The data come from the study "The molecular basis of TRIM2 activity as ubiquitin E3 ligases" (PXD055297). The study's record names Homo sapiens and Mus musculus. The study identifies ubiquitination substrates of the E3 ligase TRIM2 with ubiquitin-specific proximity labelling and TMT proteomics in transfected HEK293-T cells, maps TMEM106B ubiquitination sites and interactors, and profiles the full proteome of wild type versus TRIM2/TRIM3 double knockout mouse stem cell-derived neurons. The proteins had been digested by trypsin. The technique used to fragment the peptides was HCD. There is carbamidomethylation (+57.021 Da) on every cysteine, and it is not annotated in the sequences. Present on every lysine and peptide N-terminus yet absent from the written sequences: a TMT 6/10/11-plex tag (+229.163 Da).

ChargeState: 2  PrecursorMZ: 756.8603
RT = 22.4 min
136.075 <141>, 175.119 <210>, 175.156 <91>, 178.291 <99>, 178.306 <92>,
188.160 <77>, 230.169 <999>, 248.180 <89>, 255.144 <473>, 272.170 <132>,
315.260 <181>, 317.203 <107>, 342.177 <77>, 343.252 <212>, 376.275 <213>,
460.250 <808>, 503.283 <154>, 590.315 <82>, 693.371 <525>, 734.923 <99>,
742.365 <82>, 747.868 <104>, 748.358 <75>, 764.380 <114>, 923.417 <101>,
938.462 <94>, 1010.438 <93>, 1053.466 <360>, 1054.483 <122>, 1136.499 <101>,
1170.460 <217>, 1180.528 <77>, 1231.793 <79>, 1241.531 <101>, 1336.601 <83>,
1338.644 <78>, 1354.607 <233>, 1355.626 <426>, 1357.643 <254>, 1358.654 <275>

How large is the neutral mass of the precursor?
1511.706 Da, which is the difference m/z − 1.00728 multiplied by 2.

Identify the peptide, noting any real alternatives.
LCSSSSSDTSPR (high, 99%)

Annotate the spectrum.
175.119 (y1) | 230.169 (intact tag) | 255.144 (y2-NH3) | 272.170 (y2) | 315.260 (a1) | 342.177 (y3-NH3) | 343.252 (b1) | 460.250 (y4) | 503.283 (b2) | 590.315 (b3) | 748.358 (precursor-NH3²⁺) | 764.380 (b5) | 923.417 (y9) | 1010.438 (y10) | 1053.466 (b8) | 1136.499 (b9-H2O) | 1170.460 (y11) | 1241.531 (b10)

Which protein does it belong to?
Zinc finger C3HC-type protein 1 (Zc3hc1, Q80YV2, Mus musculus), residues 404 to 415.

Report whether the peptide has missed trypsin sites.
Zero missed sites.

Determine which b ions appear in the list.
b1, b2, b3, b5, b8 and b10.

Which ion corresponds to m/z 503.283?
At m/z 503.283 the ion is b2, which denotes the first 2 residues (LC), charge 1+.